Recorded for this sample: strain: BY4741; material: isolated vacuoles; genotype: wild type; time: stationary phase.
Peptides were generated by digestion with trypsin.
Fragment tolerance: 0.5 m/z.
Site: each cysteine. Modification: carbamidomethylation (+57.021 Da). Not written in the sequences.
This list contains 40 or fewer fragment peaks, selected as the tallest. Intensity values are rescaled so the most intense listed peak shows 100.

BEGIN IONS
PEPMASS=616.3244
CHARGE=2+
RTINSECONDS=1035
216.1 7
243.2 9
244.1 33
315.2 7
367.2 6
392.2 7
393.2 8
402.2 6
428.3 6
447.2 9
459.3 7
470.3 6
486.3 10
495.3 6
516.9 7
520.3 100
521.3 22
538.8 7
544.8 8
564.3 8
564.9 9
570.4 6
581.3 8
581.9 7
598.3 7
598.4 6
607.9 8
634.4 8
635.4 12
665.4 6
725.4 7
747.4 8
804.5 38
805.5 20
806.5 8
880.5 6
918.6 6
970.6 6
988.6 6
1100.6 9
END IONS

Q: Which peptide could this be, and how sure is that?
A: NEALGLNPPHGL
Probability: 99%

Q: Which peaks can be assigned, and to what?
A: a2 = 216.1 | b2 = 244.1 | b3 = 315.2 | b4 = 428.3 | y9 2+ = 459.3 | y5 = 520.3 | y5 iso1 = 521.3 | a6 = 570.4 | b6-NH3 = 581.3 | b6 = 598.3 | y6 = 634.4 | y7 = 747.4 | y8 = 804.5 | y8 iso1 = 805.5 | y10-H2O = 970.6 | y10 = 988.6 | b11 = 1100.6

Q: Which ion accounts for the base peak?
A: Ion: y5. m/z: 520.3. Corresponds to the last 5 residues (PPHGL), charge 1+.